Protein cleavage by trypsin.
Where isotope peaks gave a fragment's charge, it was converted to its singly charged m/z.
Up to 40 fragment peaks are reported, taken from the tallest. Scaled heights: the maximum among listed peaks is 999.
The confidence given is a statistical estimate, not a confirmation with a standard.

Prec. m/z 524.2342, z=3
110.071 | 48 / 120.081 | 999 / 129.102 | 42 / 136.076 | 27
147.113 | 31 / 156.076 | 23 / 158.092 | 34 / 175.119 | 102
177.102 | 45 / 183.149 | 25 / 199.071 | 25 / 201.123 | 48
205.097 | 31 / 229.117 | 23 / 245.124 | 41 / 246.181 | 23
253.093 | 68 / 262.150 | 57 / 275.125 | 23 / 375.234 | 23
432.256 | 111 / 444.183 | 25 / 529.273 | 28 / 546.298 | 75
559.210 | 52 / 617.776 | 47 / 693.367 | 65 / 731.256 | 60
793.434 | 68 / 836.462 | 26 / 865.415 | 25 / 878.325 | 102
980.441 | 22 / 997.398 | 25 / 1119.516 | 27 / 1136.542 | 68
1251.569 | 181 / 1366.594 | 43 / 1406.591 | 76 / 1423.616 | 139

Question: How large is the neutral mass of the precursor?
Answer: 1569.681 Da, the result of (m/z minus 1.00728) times 3.

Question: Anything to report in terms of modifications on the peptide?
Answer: Modifications to report: none.

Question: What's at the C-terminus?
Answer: R (arginine).

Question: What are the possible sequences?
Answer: FGDDRDGDFNGLSR
Assignment confidence: almost certain, 99%
Competing matches: nothing close

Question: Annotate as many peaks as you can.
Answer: 120.08 immonium F, 158.09 y1-17, 175.12 y1, 177.10 a2, 201.12 internal LS, 205.10 b2, 245.12 y2-17, 262.15 y2, 375.23 y3, 432.26 y4, 444.18 internal GDDR, 529.27 y5-17, 546.30 y5, 617.78 y11-17(2+), 693.37 y6, 865.42 y8, 878.33 b8, 980.44 y9, 1119.52 y10-17, 1136.54 y10, 1251.57 y11, 1366.59 y12, 1406.59 y13-17, 1423.62 y13

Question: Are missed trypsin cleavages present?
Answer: The number of missed sites is 1: after R5.